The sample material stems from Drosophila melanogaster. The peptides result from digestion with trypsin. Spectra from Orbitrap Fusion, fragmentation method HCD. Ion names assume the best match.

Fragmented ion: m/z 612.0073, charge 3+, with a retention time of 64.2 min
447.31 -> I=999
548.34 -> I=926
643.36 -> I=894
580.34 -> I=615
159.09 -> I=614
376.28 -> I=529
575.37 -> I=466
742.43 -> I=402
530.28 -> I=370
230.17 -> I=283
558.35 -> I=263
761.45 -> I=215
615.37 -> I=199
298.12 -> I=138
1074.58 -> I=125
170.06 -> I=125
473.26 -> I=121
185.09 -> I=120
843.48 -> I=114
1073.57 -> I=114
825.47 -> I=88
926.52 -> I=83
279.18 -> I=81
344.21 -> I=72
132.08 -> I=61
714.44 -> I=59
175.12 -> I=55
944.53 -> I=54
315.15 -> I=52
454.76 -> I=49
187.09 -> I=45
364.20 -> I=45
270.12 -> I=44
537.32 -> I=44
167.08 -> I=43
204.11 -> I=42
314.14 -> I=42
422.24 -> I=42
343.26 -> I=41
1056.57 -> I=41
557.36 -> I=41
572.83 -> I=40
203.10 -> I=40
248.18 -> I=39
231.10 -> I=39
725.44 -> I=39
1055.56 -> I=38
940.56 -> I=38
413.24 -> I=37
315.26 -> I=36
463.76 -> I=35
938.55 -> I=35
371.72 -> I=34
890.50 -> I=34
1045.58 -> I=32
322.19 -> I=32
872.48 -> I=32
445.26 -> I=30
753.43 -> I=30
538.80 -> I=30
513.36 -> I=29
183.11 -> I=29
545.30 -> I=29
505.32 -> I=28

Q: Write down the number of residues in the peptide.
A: The peptide is 12 residues long.

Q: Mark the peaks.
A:
376.28  y1 +K[+229.1629]
447.31  y2 +A
575.37  y3 +Q
761.45  y4 +W
890.50  y5 +E
344.21  b1 +[+229.1629]-N
473.26  b2 +E
530.28  b3 +G
643.36  b4 +L
742.43  b5 +V
843.48  b6 +T
944.53  b7 +T
1073.57  b8 +E
557.36  y3-H2O
558.35  y3-NH3
872.48  y5-H2O
1074.58  y7-H2O
825.47  b6-H2O
926.52  b7-H2O
1055.56  b8-H2O
445.26  a2
615.37  a4
714.44  a5
1045.58  a8
185.09  int. TT-H2O
203.10  int. TT
231.10  int. TE
315.15  int. WQ
159.09  W immonium
230.17  intact tag
1056.57  b8-H2O M+1

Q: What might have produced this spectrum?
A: {"[+229.1629]-NEGLVTTEWQAK[+229.1629]": "99%"}

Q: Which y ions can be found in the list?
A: y1, y2, y3, y4 and y5.

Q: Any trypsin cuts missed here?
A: Missed sites: 0.

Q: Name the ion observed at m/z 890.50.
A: The ion observed at m/z 890.50 is y5. It represents the last 5 residues (EWQAK), charge 1+.